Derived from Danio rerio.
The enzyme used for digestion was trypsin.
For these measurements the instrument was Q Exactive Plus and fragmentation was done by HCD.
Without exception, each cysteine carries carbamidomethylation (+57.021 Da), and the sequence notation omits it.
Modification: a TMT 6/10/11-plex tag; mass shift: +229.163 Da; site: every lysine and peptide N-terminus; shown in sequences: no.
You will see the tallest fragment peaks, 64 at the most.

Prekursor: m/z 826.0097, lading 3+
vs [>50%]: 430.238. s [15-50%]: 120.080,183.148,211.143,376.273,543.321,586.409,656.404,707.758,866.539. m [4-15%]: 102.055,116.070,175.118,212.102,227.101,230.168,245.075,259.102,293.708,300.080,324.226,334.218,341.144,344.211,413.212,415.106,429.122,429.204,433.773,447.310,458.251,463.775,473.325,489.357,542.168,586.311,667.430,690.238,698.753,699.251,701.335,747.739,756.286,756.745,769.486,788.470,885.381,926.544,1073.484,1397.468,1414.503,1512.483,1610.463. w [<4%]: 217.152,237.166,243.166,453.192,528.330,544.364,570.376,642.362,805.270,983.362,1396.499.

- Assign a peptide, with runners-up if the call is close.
  NNQDS[Phospho]DDS[Phospho]DDDPILIPSAR - 0.99

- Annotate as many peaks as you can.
  430.238 = y4, 656.404 = y6, 183.148 = internal PI-28, 543.321 = y5, 866.539 = y8, 211.143 = internal PI, 175.118 = y1, 230.168 = whole tag, 586.311 = b3, 1512.483 = b11-98, 324.226 = internal PIL, 413.212 = y4-17, 769.486 = y7, 1610.463 = b11, 885.381 = b6-98, 344.211 = b1, 701.335 = b4, 433.773 = y8^2, 458.251 = b2, 1397.468 = b10-98, 983.362 = b6

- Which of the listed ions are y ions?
  y1, y4, y5, y6, y7 and y8.

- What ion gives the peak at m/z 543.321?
  The peak at m/z 543.321 is the ion y5, which here means the last 5 residues (IPSAR), charge 1+.

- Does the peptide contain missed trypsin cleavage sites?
  The peptide contains none.